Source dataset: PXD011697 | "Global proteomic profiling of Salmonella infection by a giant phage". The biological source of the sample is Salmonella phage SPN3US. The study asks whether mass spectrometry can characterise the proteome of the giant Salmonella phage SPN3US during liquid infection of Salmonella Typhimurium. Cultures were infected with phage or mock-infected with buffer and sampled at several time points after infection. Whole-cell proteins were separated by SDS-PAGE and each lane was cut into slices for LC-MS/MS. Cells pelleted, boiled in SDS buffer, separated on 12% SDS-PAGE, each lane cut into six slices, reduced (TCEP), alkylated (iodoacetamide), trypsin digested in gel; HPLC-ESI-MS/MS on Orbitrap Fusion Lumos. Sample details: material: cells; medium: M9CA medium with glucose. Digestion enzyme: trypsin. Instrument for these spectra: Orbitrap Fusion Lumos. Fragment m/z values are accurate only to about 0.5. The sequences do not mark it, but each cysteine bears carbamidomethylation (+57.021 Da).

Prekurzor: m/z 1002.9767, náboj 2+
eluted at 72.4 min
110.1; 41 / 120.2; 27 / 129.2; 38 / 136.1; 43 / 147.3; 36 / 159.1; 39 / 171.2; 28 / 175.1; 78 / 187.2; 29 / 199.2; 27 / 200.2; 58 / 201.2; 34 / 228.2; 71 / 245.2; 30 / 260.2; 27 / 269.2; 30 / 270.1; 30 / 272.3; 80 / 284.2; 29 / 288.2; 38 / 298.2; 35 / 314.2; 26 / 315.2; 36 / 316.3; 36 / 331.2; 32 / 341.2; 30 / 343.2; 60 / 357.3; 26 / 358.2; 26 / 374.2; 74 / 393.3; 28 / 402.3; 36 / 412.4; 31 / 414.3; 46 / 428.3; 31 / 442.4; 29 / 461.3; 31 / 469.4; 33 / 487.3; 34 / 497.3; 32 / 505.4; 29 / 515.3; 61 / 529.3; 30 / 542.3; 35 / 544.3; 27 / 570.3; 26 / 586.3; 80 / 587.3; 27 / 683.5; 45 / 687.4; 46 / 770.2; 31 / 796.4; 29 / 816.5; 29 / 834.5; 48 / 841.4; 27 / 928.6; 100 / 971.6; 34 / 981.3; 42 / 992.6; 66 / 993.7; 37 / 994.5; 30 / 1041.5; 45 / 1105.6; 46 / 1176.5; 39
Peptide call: NIDATWQALSAM[Oxidation]TPDQAR - 99%
Mods: oxidation on M12; Elemental formula: C84H133N25O30S; Theoretical neutral mass: 2003.9371 Da; Error: +0.9 ppm; Measured neutral mass: 2003.939 Da; Residues whose order the peaks leave open: N1-D3, W6-Q7, S10-A11, P14-D15, Q16-A17
Identified fragments: 159.1 -> imm W, 175.1 -> y_1+, 200.2 -> a_2+, 228.2 -> b_2+ or y_2-H2O+, 315.2 -> a_3+, 343.2 -> b_3+, 374.2 -> y_3+, 414.3 -> b_4+, 487.3 -> a_5+, 515.3 -> b_5+, 544.3 -> y_10-H2O++, 586.3 -> y_5+, 587.3 -> y_5+ iso1, 687.4 -> y_6+, 796.4 -> y_14++, 834.5 -> y_7+, 992.6 -> y_9+, 993.7 -> y_9+ iso1, 1105.6 -> y_10+, 1176.5 -> y_11+